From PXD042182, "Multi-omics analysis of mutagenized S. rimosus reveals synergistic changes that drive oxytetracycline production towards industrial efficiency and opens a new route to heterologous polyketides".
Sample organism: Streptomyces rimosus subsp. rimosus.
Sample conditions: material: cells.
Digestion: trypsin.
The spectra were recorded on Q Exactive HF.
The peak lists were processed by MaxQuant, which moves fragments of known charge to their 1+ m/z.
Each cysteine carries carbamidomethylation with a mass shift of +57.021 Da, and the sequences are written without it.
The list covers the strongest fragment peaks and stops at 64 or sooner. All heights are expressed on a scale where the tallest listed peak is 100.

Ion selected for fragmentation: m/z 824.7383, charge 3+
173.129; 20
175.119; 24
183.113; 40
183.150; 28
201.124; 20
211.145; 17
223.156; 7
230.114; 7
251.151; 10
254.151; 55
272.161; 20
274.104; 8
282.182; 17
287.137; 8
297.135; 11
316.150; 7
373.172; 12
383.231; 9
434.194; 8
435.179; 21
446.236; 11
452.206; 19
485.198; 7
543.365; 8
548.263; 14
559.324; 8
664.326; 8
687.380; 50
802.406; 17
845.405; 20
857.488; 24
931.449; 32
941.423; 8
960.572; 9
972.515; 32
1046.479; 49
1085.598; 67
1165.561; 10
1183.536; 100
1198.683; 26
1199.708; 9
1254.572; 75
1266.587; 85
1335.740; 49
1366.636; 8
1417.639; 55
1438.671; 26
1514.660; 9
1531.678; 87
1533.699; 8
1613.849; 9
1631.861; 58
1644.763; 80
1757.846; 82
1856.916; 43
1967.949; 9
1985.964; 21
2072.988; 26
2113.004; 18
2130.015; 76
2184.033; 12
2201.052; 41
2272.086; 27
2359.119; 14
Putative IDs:
* LSAAGSEVLLNYAHDEDGALAAER - 0.99
Error: +0.1 ppm; Intensity explained: 65%; Cleavages seen: 20 of 23; Protein match: Enoyl-[acyl-carrier-protein] reductase (NADPH) FabL (fabL1, A0ABY3YTR7); Residues: 32-55; Organism: Streptomyces rimosus; Neutral mass: 2471.193 Da; Order not fixed by the main ion series: G18-A19, A21-E23
Annotation: 173.129 a2; 175.119 y1; 183.113 b2-H2O; 201.124 b2; 230.114 int SAA; 254.151 b3-H2O; 272.161 b3; 274.104 int GSE; 287.137 y2-NH3; 316.150 int SEV; 373.172 int GSEV; 446.236 y4; 559.324 y5; 687.380 y7; 802.406 y8; 931.449 y9; 1046.479 y10; 1183.536 y11; 1254.572 y12; 1417.639 y13; 1514.660 y14-NH3; 1531.678 y14; 1644.763 y15; 1757.846 y16; 1856.916 y17; 1967.949 y18-H2O; 1985.964 y18; 2072.988 y19; 2113.004 y20-NH3; 2130.015 y20; 2184.033 y21-NH3; 2201.052 y21; 2272.086 y22; 2359.119 y23